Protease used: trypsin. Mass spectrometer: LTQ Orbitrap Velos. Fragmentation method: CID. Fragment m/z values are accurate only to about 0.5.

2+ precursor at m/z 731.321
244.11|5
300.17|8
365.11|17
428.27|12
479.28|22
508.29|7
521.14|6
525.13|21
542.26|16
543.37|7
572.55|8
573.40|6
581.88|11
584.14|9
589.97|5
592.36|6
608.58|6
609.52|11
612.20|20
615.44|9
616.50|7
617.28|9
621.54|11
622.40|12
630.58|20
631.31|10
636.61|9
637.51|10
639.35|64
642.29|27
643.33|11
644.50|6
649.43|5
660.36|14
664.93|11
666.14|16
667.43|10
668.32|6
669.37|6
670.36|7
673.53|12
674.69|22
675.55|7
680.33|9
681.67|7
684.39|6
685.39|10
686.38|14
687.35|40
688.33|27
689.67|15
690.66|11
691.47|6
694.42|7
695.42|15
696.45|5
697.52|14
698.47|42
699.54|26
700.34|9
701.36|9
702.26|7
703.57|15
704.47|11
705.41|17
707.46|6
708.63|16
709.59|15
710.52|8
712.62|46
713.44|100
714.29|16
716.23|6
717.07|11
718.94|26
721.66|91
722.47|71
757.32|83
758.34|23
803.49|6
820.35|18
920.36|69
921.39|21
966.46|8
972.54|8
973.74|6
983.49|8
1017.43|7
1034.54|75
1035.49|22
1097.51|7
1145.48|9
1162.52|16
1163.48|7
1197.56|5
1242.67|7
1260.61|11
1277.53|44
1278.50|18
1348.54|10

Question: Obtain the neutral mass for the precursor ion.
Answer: With 1.00728 as the proton mass, (m/z − 1.00728) × 2 = 1460.627 Da.

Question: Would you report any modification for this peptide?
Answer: No, nothing to report.

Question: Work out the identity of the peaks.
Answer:
365.11	y3
479.28	y4
642.29	y5
757.32	y6
920.36	y7
1034.54	y8
1162.52	y9
581.88	y9^2
1277.53	y10
639.35	y10^2
1348.54	y11
300.17	b3
428.27	b4
542.26	b5
705.41	b6
820.35	b7
983.49	b8
1097.51	b9
1017.43	y8-NH3
1145.48	y9-NH3
687.35	b6-H2O
966.46	b8-NH3
543.37	b5+i
643.33	y5+i
758.34	y6+i
921.39	y7+i
1035.49	y8+i
1163.48	y9+i
1278.50	y10+i

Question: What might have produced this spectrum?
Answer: {"IADQNYDYNSMK": "very strong, 99%"}

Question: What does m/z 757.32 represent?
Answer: At m/z 757.32: y6, corresponding to the last 6 residues (DYNSMK), charge 1+.

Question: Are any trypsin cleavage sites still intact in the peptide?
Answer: Zero.

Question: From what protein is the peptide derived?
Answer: DUF1002 domain-containing protein (CD630_14960, Q18C18), residues 236 to 247.

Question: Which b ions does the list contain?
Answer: b3, b4, b5, b6, b7, b8 and b9.